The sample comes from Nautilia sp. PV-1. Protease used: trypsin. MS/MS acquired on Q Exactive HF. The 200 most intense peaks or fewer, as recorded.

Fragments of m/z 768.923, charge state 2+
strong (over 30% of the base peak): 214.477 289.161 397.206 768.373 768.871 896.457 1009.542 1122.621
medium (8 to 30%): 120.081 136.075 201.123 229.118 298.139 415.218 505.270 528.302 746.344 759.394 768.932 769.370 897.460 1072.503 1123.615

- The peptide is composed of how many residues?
  13 residues long.

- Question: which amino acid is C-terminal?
  Arginine [R].

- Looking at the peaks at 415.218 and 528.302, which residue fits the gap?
  For a gap of 113.084, the match is leucine or isoleucine (L/I), with residue mass 113.084.

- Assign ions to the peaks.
  y2 +NR = 289.161 | y6 = 759.394 | y7 +H = 896.457 | y8 +L = 1009.542 | y8(2+) = 505.270 | y9 +I = 1122.621 | b2 +DL = 229.118 | b4 +SV = 415.218 | b5 +I = 528.302 | b3-H2O = 298.139 | b4-H2O = 397.206 | a2 = 201.123 | y7 isotope = 897.460 | y9 isotope = 1123.615

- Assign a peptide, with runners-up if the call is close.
  DLSVILHEILDNR - confident, 99%

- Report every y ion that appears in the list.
  y2, y6, y7, y8 and y9.

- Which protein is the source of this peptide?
  Msha biogenesis protein mshg (NAMH_1369, B9L5X4, Nautilia profundicola), residues 151 to 163.